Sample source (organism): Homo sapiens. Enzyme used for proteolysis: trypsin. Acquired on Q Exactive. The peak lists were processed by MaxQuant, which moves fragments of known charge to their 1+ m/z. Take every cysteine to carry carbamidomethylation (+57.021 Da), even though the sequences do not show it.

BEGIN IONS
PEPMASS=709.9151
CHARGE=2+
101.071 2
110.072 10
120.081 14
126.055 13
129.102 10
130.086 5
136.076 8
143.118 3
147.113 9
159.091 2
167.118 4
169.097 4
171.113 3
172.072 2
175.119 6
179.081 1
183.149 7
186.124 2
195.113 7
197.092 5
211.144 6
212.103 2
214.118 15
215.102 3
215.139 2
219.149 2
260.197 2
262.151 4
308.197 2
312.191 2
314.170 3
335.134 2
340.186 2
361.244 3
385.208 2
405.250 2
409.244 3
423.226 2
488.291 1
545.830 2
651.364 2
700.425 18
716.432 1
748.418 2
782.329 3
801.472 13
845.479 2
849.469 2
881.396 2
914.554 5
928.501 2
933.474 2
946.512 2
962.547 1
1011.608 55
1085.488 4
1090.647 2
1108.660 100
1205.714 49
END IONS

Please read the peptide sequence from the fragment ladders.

Precursor m/z = 709.9151, charge = 2+, neutral mass = 1417.816 Da.

Take water plus a proton (19.018) as the start and read the y series from the C-terminus:
y1 147.113: +128.095 = K
y2 260.197: +113.084 = L/I
y3 361.244: +101.047 = T
y(n) 700.425: +339.181 = an open gap
y(n) 801.472: +101.047 = T
y(n) 914.554: +113.082 = L/I
y(n) 1011.608: +97.054 = P
y(n) 1108.660: +97.052 = P
y(n) 1205.714: +97.054 = P
End of the y ladder to MH+: 213.11 = a gap that could be G + R, or N + V

From these steps alone: [213.11]PPPLT[339.181]TLK. L stands for leucine or isoleucine, which have the same mass.

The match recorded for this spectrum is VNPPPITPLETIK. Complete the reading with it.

213.11 Da is VN, whose residues add up to 213.111.
339.181 Da is PLE, whose residues add up to 339.179.
The whole peptide comes to 1417.818 Da, against 1417.816 measured.

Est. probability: 0.99
Fragment annotation:
y1-H2O	129.102
y1-NH3	130.086
y1	147.113
internal-PP-CO	167.118
internal-PI-CO	183.149
a2	186.124
internal-PP	195.113
b2-NH3	197.092
internal-PI	211.144
internal-NP	212.103
b2	214.118
internal-IT	215.139
y2	260.197
internal-PPI	308.197
internal-PIT	312.191
internal-PLE	340.186
y3	361.244
internal-PPPI	405.250
internal-PPIT	409.244
y10-H2O++	545.830
y6	700.425
y7	801.472
y8	914.554
y9	1011.608
y10-H2O	1090.647
y10	1108.660
y11	1205.714